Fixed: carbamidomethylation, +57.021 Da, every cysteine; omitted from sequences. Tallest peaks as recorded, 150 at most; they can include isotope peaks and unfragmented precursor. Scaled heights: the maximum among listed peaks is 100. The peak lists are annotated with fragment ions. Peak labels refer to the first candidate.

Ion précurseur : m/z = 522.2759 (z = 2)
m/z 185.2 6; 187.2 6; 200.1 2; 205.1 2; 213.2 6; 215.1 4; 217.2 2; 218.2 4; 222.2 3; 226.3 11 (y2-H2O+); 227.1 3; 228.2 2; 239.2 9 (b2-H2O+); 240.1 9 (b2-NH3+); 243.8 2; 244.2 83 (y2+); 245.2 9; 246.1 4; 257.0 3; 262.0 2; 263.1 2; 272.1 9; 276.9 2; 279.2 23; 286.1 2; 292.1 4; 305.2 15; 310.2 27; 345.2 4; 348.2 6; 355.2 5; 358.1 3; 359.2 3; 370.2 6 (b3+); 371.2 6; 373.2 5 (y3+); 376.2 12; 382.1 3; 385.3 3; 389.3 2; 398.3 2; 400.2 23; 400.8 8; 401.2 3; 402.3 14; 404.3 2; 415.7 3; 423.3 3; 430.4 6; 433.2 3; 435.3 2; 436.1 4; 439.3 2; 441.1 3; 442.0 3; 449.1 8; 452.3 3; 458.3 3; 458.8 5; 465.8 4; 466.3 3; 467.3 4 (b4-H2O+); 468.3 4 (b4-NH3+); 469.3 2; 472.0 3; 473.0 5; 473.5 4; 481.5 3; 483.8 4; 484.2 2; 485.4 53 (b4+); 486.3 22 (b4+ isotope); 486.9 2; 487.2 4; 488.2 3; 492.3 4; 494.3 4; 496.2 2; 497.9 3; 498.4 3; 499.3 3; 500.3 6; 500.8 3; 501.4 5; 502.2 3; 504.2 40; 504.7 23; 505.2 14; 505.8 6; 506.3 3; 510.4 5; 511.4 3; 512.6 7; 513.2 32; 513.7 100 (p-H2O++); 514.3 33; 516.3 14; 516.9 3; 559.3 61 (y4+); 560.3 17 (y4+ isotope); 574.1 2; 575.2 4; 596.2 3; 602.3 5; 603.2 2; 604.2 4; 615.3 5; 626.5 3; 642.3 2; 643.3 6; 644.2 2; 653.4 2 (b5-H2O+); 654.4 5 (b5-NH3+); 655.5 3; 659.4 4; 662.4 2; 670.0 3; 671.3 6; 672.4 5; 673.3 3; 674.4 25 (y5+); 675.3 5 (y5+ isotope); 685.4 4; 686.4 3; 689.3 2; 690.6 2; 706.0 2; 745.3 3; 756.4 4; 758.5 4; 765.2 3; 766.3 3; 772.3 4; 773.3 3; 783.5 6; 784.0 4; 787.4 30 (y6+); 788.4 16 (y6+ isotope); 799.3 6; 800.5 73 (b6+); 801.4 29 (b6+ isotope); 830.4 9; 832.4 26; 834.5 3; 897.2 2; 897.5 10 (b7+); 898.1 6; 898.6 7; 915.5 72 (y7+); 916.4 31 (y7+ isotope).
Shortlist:
1. KQLDWEPK	99%
PTMs: none
Elemental formula: C48H74N12O14
Monoisotopic mass: 1042.5447 Da
Mass error: -7.2 ppm
Bond coverage: 7 of 7
Precursor neutral mass: 1042.537 Da

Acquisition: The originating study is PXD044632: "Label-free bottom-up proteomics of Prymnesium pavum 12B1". The sample derives from Prymnesium parvum. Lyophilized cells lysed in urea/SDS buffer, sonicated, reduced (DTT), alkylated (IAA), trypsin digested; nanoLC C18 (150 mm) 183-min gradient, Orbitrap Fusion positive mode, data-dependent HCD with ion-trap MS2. Conditions of this sample: strain: 12B1; material: lyophilized cell pellet; extract: tryptic peptides (urea/SDS lysate). The protease here was trypsin. Instrument used: Orbitrap Fusion. Fragmentation used: CID. Fragments were measured at unit resolution, so match them within 0.5 m/z.